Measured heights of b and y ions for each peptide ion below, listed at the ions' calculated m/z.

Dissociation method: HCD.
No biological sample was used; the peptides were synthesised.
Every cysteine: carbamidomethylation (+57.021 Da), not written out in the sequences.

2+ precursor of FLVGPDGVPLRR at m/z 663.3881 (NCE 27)
[175.119,38] y1
[261.160,58] b2
[349.227,86] y6²⁺
[360.228,10] b3
[417.250,8] b4
[455.267,17] y8²⁺
[483.778,40] y9²⁺
[533.312,57] y10²⁺
[541.357,18] y4
[589.854,11] y11²⁺
[629.329,41] b6
[697.447,100] y6
[785.419,6] b8
[909.526,8] y8
[966.548,9] y9
[1151.657,20] b11

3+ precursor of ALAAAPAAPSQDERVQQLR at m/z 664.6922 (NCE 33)
[175.119,4] y1
[185.128,11] b2
[256.166,16] b3
[288.203,1] y2
[327.203,12] b4
[398.240,3] b5
[400.248,1] y6²⁺
[416.262,1] y3
[464.770,5] y7²⁺
[522.283,1] y8²⁺
[544.320,1] y4
[586.313,1] y9²⁺
[629.829,1] y10²⁺
[643.389,1] y5
[678.355,14] y11²⁺
[713.873,7] y12²⁺
[749.392,8] y13²⁺
[788.908,2] b16²⁺
[797.918,100] y14²⁺
[799.490,1] y6
[833.437,17] y15²⁺
[868.956,13] y16²⁺
[904.474,15] y17²⁺
[909.479,1] b18²⁺
[928.532,3] y7
[1043.559,1] y8
[1355.703,1] y11

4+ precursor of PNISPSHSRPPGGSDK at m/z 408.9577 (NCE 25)
[147.113,15] y1
[212.103,31] b2
[325.187,9] b3
[329.164,2] y7²⁺
[346.509,22] y10³⁺
[367.185,6] b7²⁺
[407.214,2] y8²⁺
[407.871,41] y12³⁺
[412.219,15] b4
[436.881,52] y13³⁺
[450.730,46] y9²⁺
[457.897,2] b14³⁺
[463.215,2] y5
[474.576,24] y14³⁺
[496.239,32] b15³⁺
[512.590,28] y15³⁺
[519.260,39] y10²⁺
[562.776,17] y11²⁺
[596.304,6] b6
[611.302,77] y12²⁺
[654.818,100] y13²⁺
[657.320,5] y7
[686.342,4] b14²⁺
[711.360,2] y14²⁺
[900.453,2] y9

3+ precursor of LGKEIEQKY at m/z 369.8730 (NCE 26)
[171.113,1] b2
[182.081,11] y1
[214.629,1] b4²⁺
[219.621,1] y3²⁺
[271.171,1] b5²⁺
[284.142,1] y4²⁺
[299.208,1] b3
[310.176,11] y2
[335.692,1] b6²⁺
[340.684,1] y5²⁺
[399.721,1] b7²⁺
[405.206,1] y6²⁺
[428.250,10] b4
[438.235,7] y3
[463.769,1] b8²⁺
[469.253,6] y7²⁺
[497.764,100] y8²⁺
[541.334,2] b5
[567.277,5] y4
[670.377,1] b6
[680.361,4] y5
[798.436,1] b7
[809.404,8] y6

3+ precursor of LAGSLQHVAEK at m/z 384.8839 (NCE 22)
[147.113,6] y1
[185.128,18] b2
[242.150,2] b3
[276.155,3] y2
[292.164,1] y5²⁺
[329.182,1] b4
[347.193,8] y3
[354.195,1] b7²⁺
[356.193,1] y6²⁺
[403.730,1] b8²⁺
[412.735,7] y7²⁺
[442.266,1] b5
[446.261,4] y4
[456.251,10] y8²⁺
[484.762,100] y9²⁺
[503.769,1] b10²⁺
[520.280,90] y10²⁺
[570.325,1] b6
[583.320,9] y5
[707.383,1] b7
[711.378,5] y6
[806.452,1] b8
[824.462,2] y7
[911.495,1] y8
[968.516,1] y9

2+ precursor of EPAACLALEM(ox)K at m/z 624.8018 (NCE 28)
[147.113,42] y1
[227.103,19] b2
[294.148,41] y2
[423.191,40] y3
[440.717,21] y7²⁺
[476.236,6] y8²⁺
[511.754,8] y9²⁺
[536.275,57] y4
[560.280,27] y10²⁺
[607.312,100] y5
[713.329,8] b7
[720.396,76] y6
[880.427,82] y7
[951.464,26] y8

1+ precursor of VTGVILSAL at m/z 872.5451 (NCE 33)
[132.102,4] y1
[201.123,26] b2
[203.139,10] y2
[258.145,100] b3
[290.171,10] y3
[357.213,94] b4
[403.255,6] y4
[470.297,50] b5
[516.339,3] y5
[583.381,10] b6
[670.413,2] b7
[741.451,3] b8

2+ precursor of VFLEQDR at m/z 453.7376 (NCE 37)
[175.119,36] y1
[247.144,16] b2
[274.127,1] y4²⁺
[290.146,5] y2
[330.669,1] y5²⁺
[418.204,26] y3
[547.247,45] y4
[660.331,100] y5
[807.400,33] y6